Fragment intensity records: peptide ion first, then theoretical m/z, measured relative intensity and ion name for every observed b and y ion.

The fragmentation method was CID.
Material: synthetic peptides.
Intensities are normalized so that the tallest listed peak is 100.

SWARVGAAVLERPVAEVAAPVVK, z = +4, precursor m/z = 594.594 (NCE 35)
246.1812 2 y2
274.1186 4 b2
292.6920 2 y6(2+)
342.2262 9 y7(2+)
364.6956 2 b7(2+)
400.2141 13 b8(2+)
406.7475 2 y8(2+)
432.9106 3 b12(3+)
442.3024 18 y4
449.7483 28 b9(2+)
455.6014 1 y13(3+)
465.2615 1 b13(3+)
491.8002 2 y10(2+)
493.2961 6 y14(3+)
498.2843 5 b14(3+)
501.2568 2 b4
506.2903 23 b10(2+)
513.3395 20 y5
521.9633 6 b15(3+)
526.3189 7 y15(3+)
540.3266 6 y11(2+)
549.9979 6 y16(3+)
564.9775 22 b16(3+)
570.8116 8 b11(2+)
573.6769 3 y17(3+)
584.3766 50 y6
618.3771 5 y12(2+)
621.6794 20 b18(3+)
625.7069 1 y19(3+)
645.3584 19 b19(3+)
648.8622 11 b12(2+)
657.3467 2 b6
677.7094 5 b20(3+)
683.4450 57 y7
697.3886 1 b13(2+)
701.4197 36 y21(3+)
710.7321 5 b21(3+)
728.3839 6 b7
739.4405 56 y14(2+)
743.7549 4 b22(3+)
746.9228 10 b14(2+)
763.4461 1 y22(3+)
782.4413 12 b15(2+)
788.9747 12 y15(2+)
799.4210 13 b8
812.4876 4 y8
824.4932 2 y16(2+)
846.9626 100 b16(2+)
896.4968 12 b17(2+)
898.4894 9 b9
932.0154 2 b18(2+)
967.5340 3 b19(2+)

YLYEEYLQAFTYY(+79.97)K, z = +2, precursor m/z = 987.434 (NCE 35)
390.1425 30 y2
440.2180 8 b3
500.7124 1 y7(2+)
553.2058 42 y3
557.2545 3 y8(2+)
569.2606 15 b4
638.7861 1 y9(2+)
654.2535 88 y4
698.3032 30 b5
703.3074 3 y10(2+)
767.8287 4 y11(2+)
801.3219 83 y5
849.3604 62 y12(2+)
861.3665 37 b6
872.3590 100 y6
905.9024 8 y13(2+)
974.4506 54 b7
1000.4176 7 y7
1102.5092 46 b8
1113.5016 87 y8
1173.5463 51 b9
1276.5649 85 y9
1320.6146 44 b10
1405.6075 43 y10
1421.6624 14 b11
1534.6501 30 y11
1584.7257 6 b12
1697.7135 19 y12
1810.7976 1 y13
1827.7554 5 b13

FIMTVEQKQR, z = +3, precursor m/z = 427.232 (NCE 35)
175.1190 2 y1
261.1598 9 b2
444.7485 5 y7(2+)
510.2688 100 y8(2+)
566.8108 4 y9(2+)

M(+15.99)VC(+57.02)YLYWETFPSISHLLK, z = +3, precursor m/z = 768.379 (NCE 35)
247.1111 3 b2
373.2809 1 y3
399.2476 5 y7(2+)
407.1418 4 b3
447.7740 20 y8(2+)
510.3398 2 y4
521.3082 7 y9(2+)
570.2051 3 b4
571.8320 4 y10(2+)
597.3719 4 y5
636.3533 6 y11(2+)
683.2891 10 b5
710.4559 3 y6
729.3930 10 y12(2+)
797.4880 5 y7
810.9247 16 y13(2+)
846.3525 15 b6
867.4667 13 y14(2+)
894.5407 67 y8
948.9984 15 y15(2+)
965.9288 1 b15(2+)
1022.4708 5 b16(2+)
1029.0137 100 y16(2+)
1032.4318 6 b7
1041.6091 8 y9
1079.0128 10 b17(2+)
1142.6569 6 y10
1161.4744 3 b8
1262.5221 6 b9
1271.6995 3 y11
1409.5905 2 b10

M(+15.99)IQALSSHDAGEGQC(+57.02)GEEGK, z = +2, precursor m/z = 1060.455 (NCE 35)
389.1853 17 b3
460.2224 17 b4
519.2409 8 y5
573.3065 17 b5
679.2715 25 y6
864.3516 75 y8
866.3656 25 y17(2+)
884.4294 17 b8
930.3948 25 y18(2+)
958.8911 8 b18(2+)
987.4019 8 b19(2+)
993.3942 17 y9
999.4564 67 b9
1050.4156 50 y10
1070.4935 17 b10
1121.4528 100 y11
1236.4797 50 y12
1256.5576 58 b12
1373.5386 50 y13
1441.6376 25 b14
1460.5707 50 y14
1547.6027 75 y15
1601.6682 8 b15
1660.6868 25 y16
1731.7239 17 y17
1787.7323 17 b17
1916.7749 8 b18

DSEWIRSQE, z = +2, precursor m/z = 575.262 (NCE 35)
203.0663 3 b2
276.1190 2 y2
316.6718 1 y5(2+)
332.1089 13 b3
363.1510 13 y3
394.1903 1 b6(2+)
409.7114 5 y6(2+)
437.7063 3 b7(2+)
474.2327 17 y7(2+)
501.7356 30 b8(2+)
517.7487 7 y8(2+)
518.1882 41 b4
519.2521 100 y4
631.2722 47 b5
632.3362 99 y5
787.3734 33 b6
818.4155 59 y6
874.4053 8 b7
947.4581 7 y7
1002.4639 34 b8

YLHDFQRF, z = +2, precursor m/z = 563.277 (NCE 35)
166.0863 2 y1
277.1547 5 b2
322.1874 2 y2
414.2136 15 b3
425.2037 100 y6(2+)
450.2459 6 y3
480.7379 24 b7(2+)
481.7458 10 y7(2+)
529.2405 6 b4
597.3143 10 y4
676.3090 2 b5
712.3413 26 y5
804.3675 2 b6
849.4002 14 y6
960.4686 3 b7

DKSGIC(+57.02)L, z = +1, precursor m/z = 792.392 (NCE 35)
244.1292 5 b2
292.1326 28 y2
331.1612 12 b3
388.1827 4 b4
405.2166 6 y3
462.2381 4 y4
501.2667 100 b5
549.2701 28 y5
661.2974 53 b6
677.3651 41 y6

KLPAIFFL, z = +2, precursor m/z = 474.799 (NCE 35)
242.1863 12 b2
279.1703 28 y2
335.7180 2 b6(2+)
339.2391 2 b3
409.2522 34 b7(2+)
410.2762 4 b4
426.2387 87 y3
523.3602 100 b5
539.3228 4 y4
610.3599 2 y5
670.4286 38 b6
707.4127 24 y6
817.4971 40 b7

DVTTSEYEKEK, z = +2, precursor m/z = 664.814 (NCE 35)
215.1026 6 b2
276.1554 5 y2
316.1503 5 b3
404.2504 13 y3
456.7191 3 y7(2+)
504.2300 3 b5
507.2429 14 y8(2+)
527.2404 6 b9(2+)
533.2930 8 y4
557.7668 100 y9(2+)
591.7617 4 b10(2+)
607.3010 44 y10(2+)
633.2726 13 b6
696.3563 17 y5
796.3359 1 b7
825.3989 14 y6
912.4309 35 y7
925.3785 4 b8
1013.4786 30 y8
1053.4735 1 b9
1114.5262 29 y9
1182.5161 8 b10

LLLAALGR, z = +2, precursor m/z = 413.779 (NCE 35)
175.1190 1 y1
227.1754 44 b2
232.1404 8 y2
300.6950 8 y6(2+)
340.2595 17 b3
345.2245 10 y3
482.3337 8 b5
487.2987 31 y5
595.4178 7 b6
600.3828 100 y6
652.4392 1 b7
713.4669 2 y7

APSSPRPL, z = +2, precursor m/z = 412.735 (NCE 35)
169.0972 24 b2
229.1547 3 y2
241.6579 14 y4(2+)
256.1292 6 b3
328.6899 5 y6(2+)
343.1612 13 b4
347.1876 2 b7(2+)
377.2163 100 y7(2+)
385.2558 2 y3
482.3085 49 y4
569.3406 15 y5
596.3151 2 b6
656.3726 62 y6
753.4254 2 y7